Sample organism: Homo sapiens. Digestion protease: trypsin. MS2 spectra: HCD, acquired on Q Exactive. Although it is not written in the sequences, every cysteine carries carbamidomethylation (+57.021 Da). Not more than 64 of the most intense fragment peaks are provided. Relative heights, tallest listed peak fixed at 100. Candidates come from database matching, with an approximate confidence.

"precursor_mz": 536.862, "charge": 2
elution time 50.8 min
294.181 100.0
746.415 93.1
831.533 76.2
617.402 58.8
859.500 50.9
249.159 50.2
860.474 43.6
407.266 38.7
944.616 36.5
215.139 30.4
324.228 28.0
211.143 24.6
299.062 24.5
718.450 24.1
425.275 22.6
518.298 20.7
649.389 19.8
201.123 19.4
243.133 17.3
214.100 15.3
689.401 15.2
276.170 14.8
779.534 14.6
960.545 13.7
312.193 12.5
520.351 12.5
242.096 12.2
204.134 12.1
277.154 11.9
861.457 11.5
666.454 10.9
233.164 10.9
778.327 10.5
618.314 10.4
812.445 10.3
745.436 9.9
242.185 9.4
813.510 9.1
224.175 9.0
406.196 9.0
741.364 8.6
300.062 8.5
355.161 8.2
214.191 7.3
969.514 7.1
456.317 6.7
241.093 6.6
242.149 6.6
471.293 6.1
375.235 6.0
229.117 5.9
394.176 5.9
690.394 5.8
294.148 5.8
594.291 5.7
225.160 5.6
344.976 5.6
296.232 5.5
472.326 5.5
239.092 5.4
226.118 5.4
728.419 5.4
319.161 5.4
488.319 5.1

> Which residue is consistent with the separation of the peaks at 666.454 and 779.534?
The two peaks differ by 113.080; this matches leucine or isoleucine (L/I), residue mass 113.084.

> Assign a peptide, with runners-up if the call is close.
KILTPIIFK (0.99)

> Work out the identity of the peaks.
214.191: a2
224.175: b2-H2O
225.160: b2-NH3
242.185: b2
276.170: y2-H2O
277.154: y2-NH3
294.181: y2
312.193: internal LTP
324.228: internal PII
407.266: y3
425.275: internal ILTP
456.317: b4
471.293: internal PIIF
520.351: y4
617.402: y5
666.454: b6
718.450: y6
779.534: b7
831.533: y7
944.616: y8